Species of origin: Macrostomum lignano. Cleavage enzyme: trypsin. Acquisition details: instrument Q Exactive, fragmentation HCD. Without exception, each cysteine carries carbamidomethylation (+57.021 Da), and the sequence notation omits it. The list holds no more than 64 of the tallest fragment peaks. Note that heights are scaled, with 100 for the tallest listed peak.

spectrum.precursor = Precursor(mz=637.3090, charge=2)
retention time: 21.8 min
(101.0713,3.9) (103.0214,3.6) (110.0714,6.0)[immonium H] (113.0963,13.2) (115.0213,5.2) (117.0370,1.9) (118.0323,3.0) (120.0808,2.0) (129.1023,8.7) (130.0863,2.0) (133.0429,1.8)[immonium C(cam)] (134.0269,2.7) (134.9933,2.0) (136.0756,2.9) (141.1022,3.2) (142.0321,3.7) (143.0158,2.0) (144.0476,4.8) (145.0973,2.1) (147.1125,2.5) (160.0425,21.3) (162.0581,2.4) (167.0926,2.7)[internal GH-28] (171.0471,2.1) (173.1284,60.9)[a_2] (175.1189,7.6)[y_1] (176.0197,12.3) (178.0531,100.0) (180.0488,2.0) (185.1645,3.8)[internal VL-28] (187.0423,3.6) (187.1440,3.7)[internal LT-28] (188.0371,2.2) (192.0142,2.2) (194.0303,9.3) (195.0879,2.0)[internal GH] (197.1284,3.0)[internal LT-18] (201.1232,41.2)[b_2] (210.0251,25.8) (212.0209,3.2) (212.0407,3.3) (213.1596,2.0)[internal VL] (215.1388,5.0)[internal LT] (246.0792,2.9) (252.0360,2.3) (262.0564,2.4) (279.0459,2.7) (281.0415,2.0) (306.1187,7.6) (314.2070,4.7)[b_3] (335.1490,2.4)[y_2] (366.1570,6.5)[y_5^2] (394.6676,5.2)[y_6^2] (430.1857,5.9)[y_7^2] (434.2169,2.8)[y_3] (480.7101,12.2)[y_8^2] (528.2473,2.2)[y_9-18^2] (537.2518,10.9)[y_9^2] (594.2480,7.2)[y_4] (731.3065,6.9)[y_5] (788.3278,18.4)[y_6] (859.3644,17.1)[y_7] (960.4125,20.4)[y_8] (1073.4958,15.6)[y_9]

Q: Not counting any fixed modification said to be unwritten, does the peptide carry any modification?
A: No, nothing to report.

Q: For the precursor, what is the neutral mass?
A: Result 1272.603 Da; calc: (m/z − 1.00728) × 2.

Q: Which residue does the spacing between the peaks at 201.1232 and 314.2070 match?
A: Subtraction gives 113.0838, which matches the residue mass of leucine or isoleucine (L/I) (113.0841).

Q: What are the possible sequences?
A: TVLTAGHCVCR (prob. 99%)

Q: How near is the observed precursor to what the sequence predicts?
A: The theoretical m/z is 637.3106, which gives an error of -2.6 ppm.

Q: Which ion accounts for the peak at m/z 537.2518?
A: m/z 537.2518 is assigned as y_9^2, that is, the last 9 residues (LTAGHCVCR), charge 2+.

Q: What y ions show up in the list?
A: y1, y2, y3, y4, y5, y6, y7, y8 and y9.